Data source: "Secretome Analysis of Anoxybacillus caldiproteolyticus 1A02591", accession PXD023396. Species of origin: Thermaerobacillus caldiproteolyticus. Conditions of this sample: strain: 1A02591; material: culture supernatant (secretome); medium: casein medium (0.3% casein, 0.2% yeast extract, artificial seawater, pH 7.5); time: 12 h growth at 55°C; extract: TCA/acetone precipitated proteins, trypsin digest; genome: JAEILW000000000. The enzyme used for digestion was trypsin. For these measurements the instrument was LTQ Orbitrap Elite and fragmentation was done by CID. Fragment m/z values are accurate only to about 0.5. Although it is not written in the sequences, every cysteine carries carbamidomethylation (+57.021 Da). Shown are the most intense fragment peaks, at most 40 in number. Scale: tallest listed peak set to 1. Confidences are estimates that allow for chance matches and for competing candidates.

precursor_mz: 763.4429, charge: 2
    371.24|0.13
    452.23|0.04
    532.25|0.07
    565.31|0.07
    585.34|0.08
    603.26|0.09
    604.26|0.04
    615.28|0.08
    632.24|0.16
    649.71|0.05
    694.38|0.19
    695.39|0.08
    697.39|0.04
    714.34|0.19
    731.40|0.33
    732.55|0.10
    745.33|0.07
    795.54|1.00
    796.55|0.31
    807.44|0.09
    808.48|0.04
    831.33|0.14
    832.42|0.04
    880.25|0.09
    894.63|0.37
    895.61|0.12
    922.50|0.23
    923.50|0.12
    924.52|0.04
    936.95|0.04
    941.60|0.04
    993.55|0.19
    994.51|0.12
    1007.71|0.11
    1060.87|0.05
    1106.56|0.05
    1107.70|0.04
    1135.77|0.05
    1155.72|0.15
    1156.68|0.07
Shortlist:
1. FNEQIVPITIPVR, almost certain
Mods: none | Chemical formula: C71H116N18O19 | Mass error: +3.2 ppm | Explained intensity: 62% | Protein's organism: Thermaerobacillus caldiproteolyticus | Precursor neutral mass: 1524.871 Da | Stretches of unproven order: F1-E3, P7-I8, T9-I10, P11-R13
Assignments:
m/z 795.54: y7
m/z 894.63: y8
m/z 731.40: b6
m/z 796.55: y7 isotope
m/z 714.34: b6-NH3
m/z 632.24: b5
m/z 1155.72: b10
m/z 371.24: y3
m/z 895.61: y8 isotope
m/z 1007.71: y9
m/z 732.55: b6 isotope
m/z 585.34: y5
m/z 615.28: b5-NH3
m/z 1156.68: b10 isotope
m/z 1135.77: y10
m/z 941.60: b8